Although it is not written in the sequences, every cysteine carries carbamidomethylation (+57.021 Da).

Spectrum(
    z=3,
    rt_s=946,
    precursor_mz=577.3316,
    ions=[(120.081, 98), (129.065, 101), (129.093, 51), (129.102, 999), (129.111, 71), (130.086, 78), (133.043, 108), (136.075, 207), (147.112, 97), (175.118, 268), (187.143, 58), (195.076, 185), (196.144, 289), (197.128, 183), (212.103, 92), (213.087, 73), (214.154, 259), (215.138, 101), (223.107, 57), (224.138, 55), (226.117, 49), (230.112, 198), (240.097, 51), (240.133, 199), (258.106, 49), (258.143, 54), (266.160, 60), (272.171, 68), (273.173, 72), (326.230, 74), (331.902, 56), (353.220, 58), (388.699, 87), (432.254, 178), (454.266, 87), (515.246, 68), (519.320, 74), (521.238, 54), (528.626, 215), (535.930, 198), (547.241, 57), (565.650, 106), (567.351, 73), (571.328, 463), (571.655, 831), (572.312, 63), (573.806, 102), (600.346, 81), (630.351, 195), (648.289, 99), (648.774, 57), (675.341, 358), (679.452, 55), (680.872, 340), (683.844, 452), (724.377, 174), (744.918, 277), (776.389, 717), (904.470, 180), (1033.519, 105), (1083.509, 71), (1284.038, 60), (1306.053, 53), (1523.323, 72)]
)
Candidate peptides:
1. QIKTLIEKTNEERK	99%
Modified residues: none; Molecular formula: C74H132N22O25; Mass error: -0.2 ppm; Cleavages seen: 10 of 13; Observed mass: 1728.973 Da; Residues the ladder does not order: Q1-I2, N10-E11, E12-R13
Fragment matches: y1-H2O at 129.102 | y1-NH3 at 130.086 | y1 at 147.112 | int TL-CO at 187.143 | int TL-H2O at 197.128 | a2 at 214.154 | int TL at 215.138 | b2-H2O at 224.138 | int EK-H2O at 240.133 | int EK at 258.143 | b3-NH3 at 353.220 | y6^2 at 388.699 | y3 at 432.254 | b4-NH3 at 454.266 | b9-H2O^2 at 519.320 | b5-NH3 at 567.351 | precursor-H2O^3 at 571.328 | precursor-NH3^3 at 571.655 | y9^2 at 573.806 | y10^2 at 630.351 | y5 at 675.341 | b6-H2O at 679.452 | y11^2 at 680.872 | y12^2 at 744.918 | y6 at 776.389 | y7 at 904.470 | y8 at 1033.519

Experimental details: The specimen is from Homo sapiens. Sample conditions: material: urine; method: MStern blot, Q Exactive, 75 min gradient, DDA. The proteins had been digested by trypsin. The fragmentation method was HCD.